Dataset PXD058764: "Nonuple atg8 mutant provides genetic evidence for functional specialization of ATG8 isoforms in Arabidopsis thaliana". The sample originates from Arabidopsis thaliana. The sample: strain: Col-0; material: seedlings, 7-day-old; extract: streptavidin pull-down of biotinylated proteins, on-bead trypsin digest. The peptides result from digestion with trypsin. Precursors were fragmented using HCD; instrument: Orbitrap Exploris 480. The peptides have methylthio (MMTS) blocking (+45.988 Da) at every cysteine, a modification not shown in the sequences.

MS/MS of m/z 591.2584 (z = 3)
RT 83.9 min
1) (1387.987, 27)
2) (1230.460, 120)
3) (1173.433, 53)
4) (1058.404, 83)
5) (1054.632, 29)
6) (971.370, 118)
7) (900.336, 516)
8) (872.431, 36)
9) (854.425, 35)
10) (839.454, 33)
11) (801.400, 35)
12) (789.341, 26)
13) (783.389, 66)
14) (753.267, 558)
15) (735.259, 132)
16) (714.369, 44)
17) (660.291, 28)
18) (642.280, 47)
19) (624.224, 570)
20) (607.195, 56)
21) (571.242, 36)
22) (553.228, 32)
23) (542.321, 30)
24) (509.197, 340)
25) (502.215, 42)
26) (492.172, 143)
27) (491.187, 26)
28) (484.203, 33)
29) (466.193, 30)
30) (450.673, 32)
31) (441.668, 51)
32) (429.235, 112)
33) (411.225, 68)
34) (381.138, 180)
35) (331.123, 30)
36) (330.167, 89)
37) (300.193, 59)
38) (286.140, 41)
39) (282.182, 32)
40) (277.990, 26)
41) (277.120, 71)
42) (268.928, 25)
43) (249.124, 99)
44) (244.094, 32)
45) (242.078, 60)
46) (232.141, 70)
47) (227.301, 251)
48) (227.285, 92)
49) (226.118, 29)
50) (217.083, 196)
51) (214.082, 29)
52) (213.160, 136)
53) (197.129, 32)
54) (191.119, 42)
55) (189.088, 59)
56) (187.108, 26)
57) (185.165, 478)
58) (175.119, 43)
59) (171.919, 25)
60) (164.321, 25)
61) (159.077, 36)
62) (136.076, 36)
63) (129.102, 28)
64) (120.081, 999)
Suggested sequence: VISELGDSAFEDQCGR
Match probability: 99%
Alternative assignments: n/a
Chemical formula: C72H114N20O28S2; Matched intensity: 84%; Bonds covered: 14 of 15; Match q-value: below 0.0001; Neutral mass: 1770.753 Da
Identified fragments:
120.08  F immonium
159.08  int. SA
175.12  y1
185.17  a2
189.09  int. SE-CO
213.16  b2
217.08  int. SE
232.14  y2
244.09  int. DQ
249.12  int. FE-CO
277.12  int. FE
282.18  b3-H2O
286.14  int. LGD
300.19  b3
330.17  int. ISE
331.12  int. GDSA
381.14  y3
411.23  b4-H2O
429.24  b4
441.67  y7-H2O^2
450.67  y7^2
491.19  y4-H2O
492.17  y4-NH3
509.20  y4
542.32  b5
607.20  y5-NH3
624.22  y5
714.37  b7
735.26  y6-H2O
753.27  y6
783.39  b8-H2O
801.40  b8
854.43  b9-H2O
872.43  b9
900.34  y7
971.37  y8
1058.40  y9
1173.43  y10
1230.46  y11